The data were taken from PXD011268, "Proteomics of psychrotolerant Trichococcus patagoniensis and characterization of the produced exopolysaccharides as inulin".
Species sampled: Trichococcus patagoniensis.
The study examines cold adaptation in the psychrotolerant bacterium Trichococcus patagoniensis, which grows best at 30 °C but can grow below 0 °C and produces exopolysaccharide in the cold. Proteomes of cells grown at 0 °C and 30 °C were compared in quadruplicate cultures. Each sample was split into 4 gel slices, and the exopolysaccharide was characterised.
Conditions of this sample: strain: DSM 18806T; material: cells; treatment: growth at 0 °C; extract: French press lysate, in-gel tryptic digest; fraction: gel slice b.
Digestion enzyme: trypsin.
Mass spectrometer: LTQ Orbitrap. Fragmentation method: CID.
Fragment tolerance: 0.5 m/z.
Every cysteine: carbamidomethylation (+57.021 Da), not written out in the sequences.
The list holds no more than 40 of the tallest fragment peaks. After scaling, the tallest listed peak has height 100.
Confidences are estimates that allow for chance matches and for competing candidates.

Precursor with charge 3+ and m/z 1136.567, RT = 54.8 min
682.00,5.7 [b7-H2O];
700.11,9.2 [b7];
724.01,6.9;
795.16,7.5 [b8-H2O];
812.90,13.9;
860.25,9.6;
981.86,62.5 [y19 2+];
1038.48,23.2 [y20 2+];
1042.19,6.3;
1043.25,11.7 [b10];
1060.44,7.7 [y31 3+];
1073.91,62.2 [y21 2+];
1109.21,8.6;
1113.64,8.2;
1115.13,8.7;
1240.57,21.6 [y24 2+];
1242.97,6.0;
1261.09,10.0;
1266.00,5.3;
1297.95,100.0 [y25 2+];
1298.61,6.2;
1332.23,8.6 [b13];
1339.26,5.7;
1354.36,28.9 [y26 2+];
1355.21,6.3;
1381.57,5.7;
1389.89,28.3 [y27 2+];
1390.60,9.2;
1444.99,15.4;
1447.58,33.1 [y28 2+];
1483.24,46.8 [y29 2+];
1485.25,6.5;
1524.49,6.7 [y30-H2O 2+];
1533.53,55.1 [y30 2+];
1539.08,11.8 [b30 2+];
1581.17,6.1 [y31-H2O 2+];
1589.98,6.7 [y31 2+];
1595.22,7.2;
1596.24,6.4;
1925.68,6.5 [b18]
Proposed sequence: DIITADAIDDAFALDM(+15.99)AM(+15.99)GGSTNTVLHTLALAK
Probability correct: 90%
Backbone bonds with an ion: 14 of 32
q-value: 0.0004
From protein: Dihydroxy-acid dehydratase (ilvD, A0A2T5IPE6)
Protein positions: 250-282
Organism: Trichococcus patagoniensis
Residues whose order the peaks leave open: D1-I2, A11-F12, D15-M18, G19-A30, L31-K33